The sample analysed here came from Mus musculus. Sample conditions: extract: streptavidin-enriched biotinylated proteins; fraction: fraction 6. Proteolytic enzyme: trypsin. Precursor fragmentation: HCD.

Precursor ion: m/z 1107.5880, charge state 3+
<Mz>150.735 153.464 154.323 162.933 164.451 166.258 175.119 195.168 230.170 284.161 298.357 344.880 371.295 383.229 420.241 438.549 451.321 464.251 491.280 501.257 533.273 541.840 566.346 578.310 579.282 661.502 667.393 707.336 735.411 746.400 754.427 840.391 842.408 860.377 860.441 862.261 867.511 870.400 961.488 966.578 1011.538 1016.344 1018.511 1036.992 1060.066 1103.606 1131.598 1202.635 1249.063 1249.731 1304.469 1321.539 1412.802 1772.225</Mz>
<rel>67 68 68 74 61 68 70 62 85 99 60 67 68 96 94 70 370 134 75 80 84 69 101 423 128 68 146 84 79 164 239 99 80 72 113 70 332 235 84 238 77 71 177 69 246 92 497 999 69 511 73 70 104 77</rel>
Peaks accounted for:
  451.321 y1 +K(+304.21)
  566.346 y2 +D
  667.393 y3 +T
  754.427 y4 +S
  867.511 y5 +L
  966.578 y6 +V
  1249.731 y9 +PSV
  1412.802 y10 +Y
  1011.538 y16++
  1060.066 y17++ +P
  420.241 b1 +(+304.21)-D
  491.280 b2 +A
  578.310 b3 +S
  746.400 b5 +PA
  860.441 b6 +N
  961.488 b7 +T
  1018.511 b8 +G
  1131.598 b9 +L
  1202.635 b10 +A
  1103.606 a9
  284.161 int PSV
  383.229 int PSVV
  464.251 int PPPTA
  579.282 int PPPTAD
Peptide matches: {"(+304.21)-DASPANTGLAPPPTADQYPSVVLSTDK(+304.21)": "99%"}
Mods: a TMTpro tag on the N-terminus and a TMTpro tag on K27 | Monoisotopic mass: 3319.7433 Da | Precursor mass error: -0.3 ppm | From protein: HECT domain E3 ubiquitin protein ligase 4 (Hectd4, E9Q2E4) | Residues: 3067-3093 | Order not shown by the fragments: P4-A5, P12-Q17, P19-V21